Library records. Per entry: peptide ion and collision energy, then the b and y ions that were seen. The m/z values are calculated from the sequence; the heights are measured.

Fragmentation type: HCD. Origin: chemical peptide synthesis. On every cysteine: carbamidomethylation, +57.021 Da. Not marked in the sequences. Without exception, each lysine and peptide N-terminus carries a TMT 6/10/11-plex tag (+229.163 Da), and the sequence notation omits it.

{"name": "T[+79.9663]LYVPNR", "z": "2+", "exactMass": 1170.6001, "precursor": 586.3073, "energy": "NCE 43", "mz": [175.119, 289.162, 386.215, 411.184, 485.283, 524.268, 648.346, 687.332, 761.430, 786.400, 883.453], "intensity": [999, 50, 869, 150, 280, 30, 320, 100, 200, 40, 20], "ann": ["y1", "y2", "y3", "b1", "y4", "b2", "y5", "b3", "y6", "b4", "b5"]}

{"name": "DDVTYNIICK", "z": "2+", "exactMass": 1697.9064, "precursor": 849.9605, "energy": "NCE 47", "mz": [345.197, 376.276, 460.224, 536.306, 559.292, 649.390, 660.340, 823.404, 937.446], "intensity": [320, 130, 999, 110, 170, 40, 150, 60, 90], "ann": ["b1", "y1", "b2", "y2", "b3", "y3", "b4", "b5", "b6"]}

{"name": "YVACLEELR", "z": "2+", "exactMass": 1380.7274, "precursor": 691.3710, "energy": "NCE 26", "mz": [175.119, 288.203, 393.234, 417.246, 492.302, 563.339, 659.372, 723.370, 819.403, 836.454, 890.440, 965.496, 989.508, 1094.539, 1207.623], "intensity": [490, 999, 410, 200, 210, 150, 430, 210, 110, 150, 250, 440, 360, 859, 220], "ann": ["y1", "y2", "b1", "y3", "b2", "b3", "y5", "b4", "y6", "b5", "y7", "b6", "y8", "b7", "b8"]}